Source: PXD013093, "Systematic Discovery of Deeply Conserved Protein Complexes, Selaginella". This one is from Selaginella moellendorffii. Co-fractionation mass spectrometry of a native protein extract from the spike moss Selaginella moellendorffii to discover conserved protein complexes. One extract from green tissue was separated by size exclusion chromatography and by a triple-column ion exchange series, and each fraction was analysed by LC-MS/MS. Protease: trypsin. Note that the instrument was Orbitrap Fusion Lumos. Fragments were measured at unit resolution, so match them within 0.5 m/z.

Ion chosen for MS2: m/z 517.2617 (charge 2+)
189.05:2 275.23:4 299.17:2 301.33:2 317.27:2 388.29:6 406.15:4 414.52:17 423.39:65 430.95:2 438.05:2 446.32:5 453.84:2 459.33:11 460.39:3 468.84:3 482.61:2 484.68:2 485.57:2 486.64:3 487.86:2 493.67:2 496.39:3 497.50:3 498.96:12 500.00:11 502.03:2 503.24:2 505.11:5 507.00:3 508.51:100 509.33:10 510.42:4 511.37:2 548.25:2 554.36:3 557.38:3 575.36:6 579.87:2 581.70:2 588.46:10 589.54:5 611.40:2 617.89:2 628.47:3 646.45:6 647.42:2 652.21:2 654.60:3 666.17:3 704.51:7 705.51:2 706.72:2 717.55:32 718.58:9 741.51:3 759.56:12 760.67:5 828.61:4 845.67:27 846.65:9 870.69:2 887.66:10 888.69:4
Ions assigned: 508.51: parent-H2O(2+); 423.39: y7(2+); 717.55: y6; 845.67: y7; 414.52: y7-H2O(2+); 759.56: b7; 459.33: y4; 887.66: b8; 588.46: y5; 718.58: y6 M+1; 846.65: y7 M+1; 575.36: b5; 388.29: y3; 646.45: b6; 446.32: b4; 589.54: y5 M+1; 760.67: b7 M+1; 275.23: y2; 828.61: y7-NH3; 888.69: b8 M+1; 741.51: b7-H2O; 460.39: y4 M+1; 628.47: b6-H2O; 557.38: b5-H2O; 299.17: b3-H2O; 317.27: b3; 647.42: b6 M+1
Best match: STQEEAIQK
Certainty: secure, 99%
Explained intensity: 75%; Bond coverage: 7 of 8; Measured neutral mass: 1032.509 Da; Order taken from the database: S1-T2